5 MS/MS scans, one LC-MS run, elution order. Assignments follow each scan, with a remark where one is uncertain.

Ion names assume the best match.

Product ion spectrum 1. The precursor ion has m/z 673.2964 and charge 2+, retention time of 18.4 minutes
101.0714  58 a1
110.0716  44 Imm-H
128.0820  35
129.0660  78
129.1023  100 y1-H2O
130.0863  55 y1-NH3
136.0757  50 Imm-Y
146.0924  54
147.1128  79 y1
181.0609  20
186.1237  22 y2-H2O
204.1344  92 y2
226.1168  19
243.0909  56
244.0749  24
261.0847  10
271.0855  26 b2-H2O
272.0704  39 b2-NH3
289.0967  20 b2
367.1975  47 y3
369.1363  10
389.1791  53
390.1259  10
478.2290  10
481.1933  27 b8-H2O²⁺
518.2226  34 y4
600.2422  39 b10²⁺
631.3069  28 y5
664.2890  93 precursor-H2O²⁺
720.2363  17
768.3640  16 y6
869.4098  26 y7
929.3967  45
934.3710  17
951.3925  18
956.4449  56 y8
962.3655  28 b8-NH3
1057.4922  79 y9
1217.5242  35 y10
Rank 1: QC[Carbamidomethyl]TSTHLEYGK + a sodium ion in place of a proton (+21.982 Da) (site open)
Match probability: 90%

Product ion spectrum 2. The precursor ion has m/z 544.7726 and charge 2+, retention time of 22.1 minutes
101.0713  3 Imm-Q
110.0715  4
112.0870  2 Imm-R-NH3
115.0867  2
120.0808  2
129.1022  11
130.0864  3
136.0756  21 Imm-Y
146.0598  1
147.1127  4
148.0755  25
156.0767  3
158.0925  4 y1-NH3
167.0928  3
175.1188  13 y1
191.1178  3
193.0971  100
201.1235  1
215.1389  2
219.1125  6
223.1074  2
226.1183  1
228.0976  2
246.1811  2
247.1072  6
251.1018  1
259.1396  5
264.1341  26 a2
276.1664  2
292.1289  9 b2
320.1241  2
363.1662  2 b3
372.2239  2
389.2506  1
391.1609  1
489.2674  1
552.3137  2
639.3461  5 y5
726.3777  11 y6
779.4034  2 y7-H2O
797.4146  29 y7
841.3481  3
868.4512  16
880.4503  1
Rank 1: YQASLSELR and a sodium ion in place of a proton (+21.982 Da), position not fixed by the fragments
Match probability: 90%

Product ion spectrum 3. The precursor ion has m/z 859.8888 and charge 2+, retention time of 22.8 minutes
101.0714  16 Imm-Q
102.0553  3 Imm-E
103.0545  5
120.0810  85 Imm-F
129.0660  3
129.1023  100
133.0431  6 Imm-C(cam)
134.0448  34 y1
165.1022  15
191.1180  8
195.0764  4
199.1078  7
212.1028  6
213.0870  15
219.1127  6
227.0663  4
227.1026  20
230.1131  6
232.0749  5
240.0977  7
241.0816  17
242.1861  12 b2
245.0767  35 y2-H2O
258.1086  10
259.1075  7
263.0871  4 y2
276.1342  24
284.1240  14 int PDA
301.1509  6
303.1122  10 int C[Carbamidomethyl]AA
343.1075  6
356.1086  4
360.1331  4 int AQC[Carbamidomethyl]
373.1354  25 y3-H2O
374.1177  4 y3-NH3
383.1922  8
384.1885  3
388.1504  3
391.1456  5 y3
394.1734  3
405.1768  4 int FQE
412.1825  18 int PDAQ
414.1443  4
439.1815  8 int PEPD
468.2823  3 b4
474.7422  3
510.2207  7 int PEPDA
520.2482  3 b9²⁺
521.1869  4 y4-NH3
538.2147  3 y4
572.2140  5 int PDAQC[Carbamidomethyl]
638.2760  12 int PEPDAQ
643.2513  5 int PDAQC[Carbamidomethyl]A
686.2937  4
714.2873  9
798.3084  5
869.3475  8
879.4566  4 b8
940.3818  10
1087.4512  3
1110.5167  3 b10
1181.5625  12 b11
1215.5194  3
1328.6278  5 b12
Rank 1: LKPEPDAQC[Carbamidomethyl]AAFQED
Match probability: 99%
Formula: C73H111N19O27S | Error: +0.8 ppm | Bond coverage: 9 of 14 | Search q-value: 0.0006

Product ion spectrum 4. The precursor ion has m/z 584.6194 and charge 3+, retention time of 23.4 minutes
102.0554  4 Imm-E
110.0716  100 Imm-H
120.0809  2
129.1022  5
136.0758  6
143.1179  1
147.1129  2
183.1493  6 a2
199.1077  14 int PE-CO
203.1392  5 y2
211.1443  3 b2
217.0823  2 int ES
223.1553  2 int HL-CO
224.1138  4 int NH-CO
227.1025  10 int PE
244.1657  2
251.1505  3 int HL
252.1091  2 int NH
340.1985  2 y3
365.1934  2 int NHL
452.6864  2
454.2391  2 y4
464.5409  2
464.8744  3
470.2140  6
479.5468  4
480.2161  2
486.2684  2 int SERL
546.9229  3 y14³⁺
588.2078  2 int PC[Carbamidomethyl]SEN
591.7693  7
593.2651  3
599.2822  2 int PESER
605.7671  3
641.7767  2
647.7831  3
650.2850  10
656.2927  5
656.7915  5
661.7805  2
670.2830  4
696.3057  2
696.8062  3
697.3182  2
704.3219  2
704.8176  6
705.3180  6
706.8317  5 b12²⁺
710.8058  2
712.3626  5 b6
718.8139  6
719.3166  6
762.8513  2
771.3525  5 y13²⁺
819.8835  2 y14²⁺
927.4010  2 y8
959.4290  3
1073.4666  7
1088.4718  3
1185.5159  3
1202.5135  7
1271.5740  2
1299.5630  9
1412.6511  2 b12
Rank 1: LPESERLPC[Carbamidomethyl]SENHLA
Match probability: 90%
Formula: C73H118N22O26S | Error: +3.2 ppm | Bond coverage: 7 of 14 | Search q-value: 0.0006

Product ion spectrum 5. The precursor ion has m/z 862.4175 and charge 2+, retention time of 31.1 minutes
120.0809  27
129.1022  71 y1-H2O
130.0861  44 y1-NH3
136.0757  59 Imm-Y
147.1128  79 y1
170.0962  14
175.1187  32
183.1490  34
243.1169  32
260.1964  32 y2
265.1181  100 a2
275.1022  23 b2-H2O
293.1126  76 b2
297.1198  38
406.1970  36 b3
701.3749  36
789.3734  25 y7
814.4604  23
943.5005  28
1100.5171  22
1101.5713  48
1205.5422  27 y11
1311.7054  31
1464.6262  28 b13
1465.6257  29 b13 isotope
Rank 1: EYLIMGLDGATYDLK + a sodium ion in place of a proton (+21.982 Da) (site open)
Match probability: 40%

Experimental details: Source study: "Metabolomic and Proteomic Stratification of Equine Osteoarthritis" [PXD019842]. Biological source: Equus caballus. The sample: material: synovial fluid; extract: ProteoMiner depleted. Digestion of the proteins employed trypsin. Note that the instrument was Q Exactive.